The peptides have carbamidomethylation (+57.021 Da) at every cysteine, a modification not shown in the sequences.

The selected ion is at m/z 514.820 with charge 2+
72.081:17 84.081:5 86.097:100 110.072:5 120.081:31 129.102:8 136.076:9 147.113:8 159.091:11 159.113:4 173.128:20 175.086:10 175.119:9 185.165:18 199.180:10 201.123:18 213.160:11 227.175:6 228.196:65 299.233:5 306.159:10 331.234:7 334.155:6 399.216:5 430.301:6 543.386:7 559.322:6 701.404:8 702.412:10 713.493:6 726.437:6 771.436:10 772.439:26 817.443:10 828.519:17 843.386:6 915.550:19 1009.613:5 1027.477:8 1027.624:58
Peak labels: 147.113 (y1 +K), 331.234 (y3 +AL), 430.301 (y4 +V), 543.386 (y5 +I), 713.493 (y7 +GL), 828.519 (y8 +D), 915.550 (y9 +S), 201.123 (b2 +LS), 129.102 (y1-H2O), 173.128 (a2), 72.081 (Imm-V), 84.081 (Imm-K-NH3), 86.097 (Imm-L/I)
Putative IDs:
1. LSDGLIVALK (0.99)
Mods: none | Chemical formula: C47H85N11O14 | Monoisotopic mass: 1027.6277 Da | Cleavages seen: 7 of 9 | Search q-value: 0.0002 | Protein's organism: Arabidopsis thaliana | Neutral mass: 1027.625 Da | Order not shown by the fragments: G4-L5, A8-L9

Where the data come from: The biological material was derived from Arabidopsis thaliana. Experimental condition: strain: Col-0; material: root; treatment: biotin 150 µM, 1 h; extract: streptavidin pull-down of biotinylated proteins. Digestion was done with trypsin. Instrument for these spectra: Q Exactive HF. Peaks come from MaxQuant's processed lists, in which most multiply charged fragments are given as 1+.